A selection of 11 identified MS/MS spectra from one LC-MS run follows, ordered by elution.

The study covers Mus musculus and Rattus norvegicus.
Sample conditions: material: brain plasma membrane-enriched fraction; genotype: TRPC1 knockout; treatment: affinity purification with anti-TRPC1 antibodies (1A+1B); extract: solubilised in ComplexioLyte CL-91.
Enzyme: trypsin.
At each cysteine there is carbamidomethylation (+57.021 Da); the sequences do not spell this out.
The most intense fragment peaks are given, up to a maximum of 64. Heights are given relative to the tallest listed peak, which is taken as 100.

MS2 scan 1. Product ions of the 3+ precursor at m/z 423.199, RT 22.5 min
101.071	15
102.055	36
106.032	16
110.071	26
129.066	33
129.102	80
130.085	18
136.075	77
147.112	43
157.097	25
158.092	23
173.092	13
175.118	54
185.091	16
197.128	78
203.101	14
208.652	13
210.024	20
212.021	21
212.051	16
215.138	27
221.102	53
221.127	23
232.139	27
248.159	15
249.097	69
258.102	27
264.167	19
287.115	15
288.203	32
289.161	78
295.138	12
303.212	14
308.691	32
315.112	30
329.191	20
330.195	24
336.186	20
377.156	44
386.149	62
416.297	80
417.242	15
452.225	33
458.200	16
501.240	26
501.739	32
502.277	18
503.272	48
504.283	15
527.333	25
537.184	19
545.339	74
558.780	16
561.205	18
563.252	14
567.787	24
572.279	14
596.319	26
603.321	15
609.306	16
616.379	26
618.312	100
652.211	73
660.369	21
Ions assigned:
101.071,immonium Q
102.055,immonium E
110.071,immonium H
129.102,y1-H2O
130.085,y1-NH3
147.112,y1
208.652,y3++
221.102,a2
249.097,b2
264.167,y4-H2O++
303.212,y2
308.691,y5++
377.156,b3
416.297,y3
501.240,y8-H2O++
501.739,y8-NH3++
527.333,y4-H2O
537.184,b4
545.339,y4
616.379,y5
652.211,b5
Shortlist:
  [-17.0265]-QHQCDAELRK [near certain]
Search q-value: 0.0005
Order not fixed by the main ion series: Q1-H2

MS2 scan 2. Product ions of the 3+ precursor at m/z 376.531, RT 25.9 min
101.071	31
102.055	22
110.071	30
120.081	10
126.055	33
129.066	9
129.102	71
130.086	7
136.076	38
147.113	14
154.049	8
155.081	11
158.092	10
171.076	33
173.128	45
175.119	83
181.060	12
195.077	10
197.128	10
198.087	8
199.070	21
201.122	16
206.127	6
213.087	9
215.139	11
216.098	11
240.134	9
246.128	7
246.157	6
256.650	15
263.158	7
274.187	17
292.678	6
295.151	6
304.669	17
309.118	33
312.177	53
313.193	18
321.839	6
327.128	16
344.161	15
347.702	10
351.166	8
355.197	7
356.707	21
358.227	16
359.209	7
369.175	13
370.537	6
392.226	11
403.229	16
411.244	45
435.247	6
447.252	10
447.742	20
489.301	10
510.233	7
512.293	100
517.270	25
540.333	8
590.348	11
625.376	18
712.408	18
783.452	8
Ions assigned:
101.071,immonium Q
102.055,a1
110.071,immonium H
158.092,y1-NH3
173.128,internal-SL-CO
175.119,y1
197.128,internal-LT-H2O
198.087,internal-SQ-H2O
199.070,b2-H2O
201.122,internal-SL
206.127,y3++
215.139,internal-LT
216.098,internal-SQ
256.650,y4++
295.151,y2-NH3
312.177,y2
313.193,y5++
327.128,b3-H2O
347.702,y6-H2O++
356.707,y6++
392.226,y7++
411.244,y3
447.252,y8-H2O++
447.742,y8-NH3++
512.293,y4
625.376,y5
712.408,y6
783.452,y7
Shortlist:
  ESQASLTVHR [near certain]
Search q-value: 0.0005
Protein's organism: Mus musculus
Order not fixed by the main ion series: E1-Q3

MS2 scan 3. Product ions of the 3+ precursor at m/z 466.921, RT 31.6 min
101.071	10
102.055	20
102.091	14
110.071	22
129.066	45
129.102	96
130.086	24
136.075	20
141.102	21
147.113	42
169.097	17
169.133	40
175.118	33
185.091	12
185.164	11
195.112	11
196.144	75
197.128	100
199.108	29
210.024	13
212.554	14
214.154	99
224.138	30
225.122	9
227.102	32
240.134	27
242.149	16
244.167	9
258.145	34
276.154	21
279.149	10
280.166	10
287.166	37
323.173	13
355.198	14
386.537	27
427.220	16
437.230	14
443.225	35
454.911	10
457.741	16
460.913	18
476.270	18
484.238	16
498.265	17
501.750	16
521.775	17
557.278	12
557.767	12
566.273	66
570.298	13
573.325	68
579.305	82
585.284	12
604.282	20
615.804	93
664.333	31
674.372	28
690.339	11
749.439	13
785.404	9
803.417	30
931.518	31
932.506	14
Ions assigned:
101.071,a1
102.055,immonium E
129.102,y1-H2O
130.086,y1-NH3
147.113,y1
214.154,a2
224.138,b2-H2O
225.122,b2-NH3
242.149,b2
258.145,y2-H2O
276.154,y2
287.166,y5++
355.198,internal-PEK
386.537,y10+++
427.220,internal-PSIE
457.741,y8-NH3++
460.913,prec-H2O+++
476.270,y4
484.238,internal-PEKE
521.775,y9-H2O++
570.298,y10-H2O++
573.325,y5
579.305,y10++
585.284,internal-PEKET
674.372,y6
785.404,y7-H2O
803.417,y7
931.518,y8
932.506,y8 isotope
Shortlist:
  QIPEKETPSIEK [near certain]
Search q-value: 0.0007
Protein's organism: Mus musculus
Order not fixed by the main ion series: Q1-I2, P3-E4, S9-I10

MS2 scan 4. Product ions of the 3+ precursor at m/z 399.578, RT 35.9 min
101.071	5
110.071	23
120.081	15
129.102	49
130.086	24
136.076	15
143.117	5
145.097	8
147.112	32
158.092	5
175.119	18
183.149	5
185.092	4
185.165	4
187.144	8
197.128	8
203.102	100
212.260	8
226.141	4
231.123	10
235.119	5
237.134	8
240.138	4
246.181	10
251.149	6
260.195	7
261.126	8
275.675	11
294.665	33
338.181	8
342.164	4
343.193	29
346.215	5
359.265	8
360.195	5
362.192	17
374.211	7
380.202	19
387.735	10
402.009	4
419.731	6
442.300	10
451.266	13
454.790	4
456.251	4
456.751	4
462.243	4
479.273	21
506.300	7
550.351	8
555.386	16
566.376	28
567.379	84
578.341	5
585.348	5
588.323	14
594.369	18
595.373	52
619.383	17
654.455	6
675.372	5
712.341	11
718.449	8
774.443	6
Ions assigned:
110.071,immonium H
129.102,y1-H2O
130.086,y1-NH3
147.112,y1
240.138,b4++
246.181,y2
346.215,b6++
359.265,y3
360.195,internal-VLM[+15.9949]
362.192,b3-H2O
374.211,internal-LM[+15.9949]L
380.202,b3
419.731,b7++
442.300,y4-CH4SO
462.243,b4-NH3
479.273,b4
506.300,y4
550.351,a5
555.386,y5-CH4SO
578.341,b5
619.383,y5
654.455,y6-CH4SO
718.449,y6
Shortlist:
  NKHVVLM[+15.9949]LVK [near certain]
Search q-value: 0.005
Order not fixed by the main ion series: N1-H3

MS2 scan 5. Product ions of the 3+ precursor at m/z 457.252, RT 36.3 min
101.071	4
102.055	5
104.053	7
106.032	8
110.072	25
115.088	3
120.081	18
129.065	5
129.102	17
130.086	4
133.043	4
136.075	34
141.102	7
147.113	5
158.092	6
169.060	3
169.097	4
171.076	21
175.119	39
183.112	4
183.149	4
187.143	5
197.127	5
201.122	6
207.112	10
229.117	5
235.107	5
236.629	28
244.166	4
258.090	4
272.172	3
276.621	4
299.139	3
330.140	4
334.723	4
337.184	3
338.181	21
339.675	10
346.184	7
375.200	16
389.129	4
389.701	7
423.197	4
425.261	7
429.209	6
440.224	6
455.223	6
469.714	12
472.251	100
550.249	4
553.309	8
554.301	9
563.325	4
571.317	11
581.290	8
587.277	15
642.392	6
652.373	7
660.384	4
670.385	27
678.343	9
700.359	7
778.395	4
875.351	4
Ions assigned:
101.071,immonium Q
102.055,immonium E
141.102,internal-PA-CO
158.092,y1-NH3
169.097,internal-PA
175.119,y1
201.122,internal-LD-CO
229.117,internal-LD
236.629,y4++
330.140,internal-QGGS
375.200,y3
455.223,y4-NH3
472.251,y4
553.309,b6-H2O
571.317,b6
587.277,y5
642.392,a7
652.373,b7-H2O
670.385,b7
700.359,y6
Shortlist:
  KIQGGSVLDPAER [near certain]
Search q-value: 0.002
Order not fixed by the main ion series: K1-S6, A11-E12

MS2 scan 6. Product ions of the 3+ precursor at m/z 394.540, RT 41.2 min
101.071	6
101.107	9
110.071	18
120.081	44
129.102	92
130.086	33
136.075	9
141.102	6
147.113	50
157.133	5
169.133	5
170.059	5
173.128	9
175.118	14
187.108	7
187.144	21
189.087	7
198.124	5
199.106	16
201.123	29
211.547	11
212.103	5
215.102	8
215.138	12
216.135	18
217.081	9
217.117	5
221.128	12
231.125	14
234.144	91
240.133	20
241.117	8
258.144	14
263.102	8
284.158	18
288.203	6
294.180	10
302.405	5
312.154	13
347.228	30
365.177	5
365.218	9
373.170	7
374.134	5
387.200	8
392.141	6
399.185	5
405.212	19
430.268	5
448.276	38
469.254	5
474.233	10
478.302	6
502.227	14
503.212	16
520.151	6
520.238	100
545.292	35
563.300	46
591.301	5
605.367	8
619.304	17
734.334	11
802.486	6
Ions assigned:
101.107,a1
120.081,immonium F
129.102,y1-H2O
130.086,y1-NH3
147.113,y1
173.128,internal-LS-CO
187.108,internal-DV-CO
187.144,internal-TL-CO
189.087,internal-DT-CO
201.123,internal-LS
215.102,internal-DV
215.138,internal-TL
216.135,y2-H2O
217.081,internal-DT
217.117,y2-NH3
234.144,y2
240.133,b2-H2O
241.117,b2-NH3
258.144,b2
263.102,internal-FD
347.228,y3
374.134,internal-EFD-H2O
387.200,b3-H2O
392.141,internal-EFD
405.212,b3
430.268,y4-H2O
448.276,y4
502.227,b4-H2O
503.212,b4-NH3
520.238,b4
545.292,y5-H2O
563.300,y5
591.301,prec++
619.304,b5
734.334,b6
Shortlist:
  KEFDVDTLSK [near certain]
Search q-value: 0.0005
Order not fixed by the main ion series: K1-E2

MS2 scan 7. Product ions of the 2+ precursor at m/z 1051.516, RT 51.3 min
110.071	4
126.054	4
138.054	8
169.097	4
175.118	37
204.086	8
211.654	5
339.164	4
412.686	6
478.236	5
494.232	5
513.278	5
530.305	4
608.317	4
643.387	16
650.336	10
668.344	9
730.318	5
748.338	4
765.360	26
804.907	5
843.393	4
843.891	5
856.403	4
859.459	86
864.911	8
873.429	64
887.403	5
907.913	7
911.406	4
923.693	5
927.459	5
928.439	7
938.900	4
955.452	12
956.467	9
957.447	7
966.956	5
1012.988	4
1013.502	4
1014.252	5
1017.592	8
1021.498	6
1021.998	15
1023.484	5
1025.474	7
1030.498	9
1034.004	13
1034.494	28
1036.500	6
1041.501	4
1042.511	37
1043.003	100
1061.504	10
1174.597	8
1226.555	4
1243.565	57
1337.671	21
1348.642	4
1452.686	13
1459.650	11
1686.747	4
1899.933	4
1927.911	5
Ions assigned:
110.071,immonium H
175.118,y1
339.164,b4-H2O
494.232,b5
513.278,y4-NH3
530.305,y4
643.387,y5
650.336,b6
730.318,b13++
748.338,b7-NH3
765.360,b7
804.907,y13++
843.891,b15++
859.459,y7
864.911,y14-NH3++
873.429,y14++
907.913,b16++
911.406,b8-NH3
928.439,b8
955.452,b17-H2O++
956.467,y8-H2O
957.447,y8-NH3
1013.502,a9
1023.484,b9-H2O
1041.501,b9
1042.511,prec-H2O++
1043.003,prec-NH3++
1061.504,y9
1174.597,y10
1226.555,b11-NH3
1243.565,b11
1337.671,y11
1452.686,y12
1459.650,b13
1686.747,b15
1899.933,a17
1927.911,b17
Shortlist:
  GLGEHRDYLSDSELNQLR [near certain]
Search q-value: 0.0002
Order not fixed by the main ion series: G1-E4, S10-D11, S12-E13

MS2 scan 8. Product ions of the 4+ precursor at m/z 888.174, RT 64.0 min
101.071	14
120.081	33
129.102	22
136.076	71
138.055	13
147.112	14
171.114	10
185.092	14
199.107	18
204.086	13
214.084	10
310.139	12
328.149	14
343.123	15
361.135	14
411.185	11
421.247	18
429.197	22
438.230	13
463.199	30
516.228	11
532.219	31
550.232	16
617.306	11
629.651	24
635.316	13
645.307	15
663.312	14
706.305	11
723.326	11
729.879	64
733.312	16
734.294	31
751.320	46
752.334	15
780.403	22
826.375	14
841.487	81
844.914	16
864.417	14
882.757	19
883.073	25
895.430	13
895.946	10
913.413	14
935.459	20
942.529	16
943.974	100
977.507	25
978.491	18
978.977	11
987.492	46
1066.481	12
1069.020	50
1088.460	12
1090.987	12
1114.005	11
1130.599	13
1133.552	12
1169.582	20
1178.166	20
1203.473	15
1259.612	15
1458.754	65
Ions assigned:
120.081,immonium F
129.102,y1-H2O
136.076,immonium Y
147.112,y1
171.114,internal-PT-CO
185.092,internal-SP
199.107,internal-PT
214.084,b3-H2O
310.139,internal-PTE-H2O
328.149,internal-PTE
343.123,b4-H2O
361.135,b4
421.247,y8++
429.197,internal-PTET
463.199,internal-PAFM[+15.9949]
550.232,internal-PAFM[+15.9949]S
629.651,y19+++
663.312,internal-PAFM[+15.9949]SL
723.326,a7
729.879,y15++
733.312,b7-H2O
734.294,b7-NH3
751.320,b7
752.334,b7 isotope
780.403,y16++
841.487,y8
935.459,y19-NH3++
942.529,y9
943.974,y19++
978.491,y20-H2O++
978.977,y20-NH3++
987.492,y20++
1066.481,b10
1069.020,y21++
1458.754,y15
Shortlist:
  SGSEYNLPAFM[+15.9949]SLYSPTETPSGSSTTPSSGRPLK [very likely]
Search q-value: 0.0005
Protein's organism: Mus musculus
Order not fixed by the main ion series: S1-E4, Y5-L7, P8-F10, M11-L13, P16-E18, P20-T25, P27-L33

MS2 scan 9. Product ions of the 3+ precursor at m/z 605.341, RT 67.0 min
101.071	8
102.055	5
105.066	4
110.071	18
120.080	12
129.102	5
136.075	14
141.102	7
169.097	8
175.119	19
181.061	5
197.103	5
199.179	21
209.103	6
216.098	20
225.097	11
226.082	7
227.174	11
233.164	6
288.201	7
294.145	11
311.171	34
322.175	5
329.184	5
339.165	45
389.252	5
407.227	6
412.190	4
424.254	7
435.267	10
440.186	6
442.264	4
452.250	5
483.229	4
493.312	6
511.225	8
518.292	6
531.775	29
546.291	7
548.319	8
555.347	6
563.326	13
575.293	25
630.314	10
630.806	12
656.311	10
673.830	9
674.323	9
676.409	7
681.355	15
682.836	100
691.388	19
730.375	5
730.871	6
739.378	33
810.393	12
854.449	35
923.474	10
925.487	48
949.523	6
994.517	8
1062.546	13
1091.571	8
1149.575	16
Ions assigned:
101.071,immonium Q
102.055,immonium E
136.075,immonium Y
175.119,y1
199.179,a2
227.174,b2
288.201,y2
311.171,internal-ISQ-H2O
329.184,internal-ISQ
389.252,y3
424.254,b4-H2O
442.264,b4
518.292,y4
546.291,y9++
555.347,b5
681.355,y5
810.393,y6
923.474,y7
994.517,y8
1091.571,y9
Shortlist:
  IISQLPAPALEYETLR [near certain]
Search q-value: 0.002
Order not fixed by the main ion series: S3-Q4, P6-A7

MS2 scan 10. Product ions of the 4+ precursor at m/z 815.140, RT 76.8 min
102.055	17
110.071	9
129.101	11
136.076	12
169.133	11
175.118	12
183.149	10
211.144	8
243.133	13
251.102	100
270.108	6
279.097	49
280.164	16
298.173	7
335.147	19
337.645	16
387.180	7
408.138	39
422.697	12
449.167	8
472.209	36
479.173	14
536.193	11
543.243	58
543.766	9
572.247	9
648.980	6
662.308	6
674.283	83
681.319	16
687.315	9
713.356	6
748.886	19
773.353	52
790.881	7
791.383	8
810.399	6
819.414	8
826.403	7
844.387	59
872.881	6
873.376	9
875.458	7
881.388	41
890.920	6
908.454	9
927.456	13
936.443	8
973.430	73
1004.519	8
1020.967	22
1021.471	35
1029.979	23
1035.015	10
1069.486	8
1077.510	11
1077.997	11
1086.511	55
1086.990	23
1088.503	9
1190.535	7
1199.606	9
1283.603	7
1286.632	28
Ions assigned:
102.055,immonium E
110.071,immonium H
136.076,immonium Y
175.118,y1
183.149,internal-PL-CO
211.144,internal-PL
243.133,internal-LE
251.102,a2
270.108,internal-PGD
279.097,b2
280.164,internal-PLS-H2O
298.173,internal-PLS
335.147,y2
337.645,y5++
387.180,y6++
408.138,b3
422.697,y7++
472.209,y3
479.173,b4
536.193,b5
543.243,y4
543.766,y9++
572.247,internal-PVCTN
674.283,y5
713.356,y26++++
748.886,y13++
773.353,y6
844.387,y7
872.881,b16-NH3++
873.376,b16-NH3++ isotope
881.388,b16++
927.456,y16-H2O++
936.443,y16++
973.430,y8
1020.967,b19-H2O++
1021.471,b19-NH3++
1029.979,b19++
1069.486,y9-NH3
1077.510,b20-H2O++
1077.997,b20-NH3++
1086.511,y9
1190.535,b11
1199.606,y10
1283.603,b24-H2O++
1286.632,y11
Shortlist:
  DYEAGPGDKEKPVCTNPLSILEAVMAHCR [near certain]
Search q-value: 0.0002
Protein's organism: Mus musculus
Order not fixed by the main ion series: D1-Y2, P6-K11, P12-V13, C14-N16, P17-L18

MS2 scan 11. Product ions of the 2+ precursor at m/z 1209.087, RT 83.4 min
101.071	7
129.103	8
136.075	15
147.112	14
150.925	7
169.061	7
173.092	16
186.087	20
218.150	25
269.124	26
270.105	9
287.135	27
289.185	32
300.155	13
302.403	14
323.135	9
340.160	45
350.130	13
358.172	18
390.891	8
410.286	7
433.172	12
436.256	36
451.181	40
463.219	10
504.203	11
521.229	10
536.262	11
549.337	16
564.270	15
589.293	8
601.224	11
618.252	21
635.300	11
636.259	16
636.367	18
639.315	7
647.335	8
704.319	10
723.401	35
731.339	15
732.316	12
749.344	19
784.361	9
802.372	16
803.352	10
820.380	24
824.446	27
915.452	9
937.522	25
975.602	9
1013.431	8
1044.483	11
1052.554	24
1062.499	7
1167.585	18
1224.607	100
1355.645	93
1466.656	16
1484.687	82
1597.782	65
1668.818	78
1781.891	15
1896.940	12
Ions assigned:
101.071,immonium Q
129.103,y1-H2O
136.075,immonium Y
147.112,y1
169.061,b2-NH3
173.092,internal-TA
186.087,b2
218.150,y2
269.124,b3-H2O
270.105,b3-NH3
287.135,b3
289.185,y3
300.155,internal-DIA
340.160,b4-H2O
350.130,internal-AYD
358.172,b4
436.256,y4
451.181,internal-TAYD
463.219,internal-AYDI
504.203,b5-NH3
521.229,b5
549.337,y5
618.252,b6-H2O
636.259,b6
636.367,y6
723.401,y7
731.339,b7-H2O
732.316,b7-NH3
749.344,b7
802.372,b8-H2O
803.352,b8-NH3
820.380,b8
824.446,y8
915.452,b9-H2O
937.522,y9
1044.483,b10-H2O
1052.554,y10
1062.499,b10
1167.585,y11
1224.607,y12
1355.645,y13
1484.687,y14
1597.782,y15
1668.818,y16
1781.891,y17
1896.940,y18
Shortlist:
  GQTAYDIALEMGDDLTSSLFAAK [very likely]
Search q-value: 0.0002
Protein's organism: Mus musculus
Order not fixed by the main ion series: G1-Q2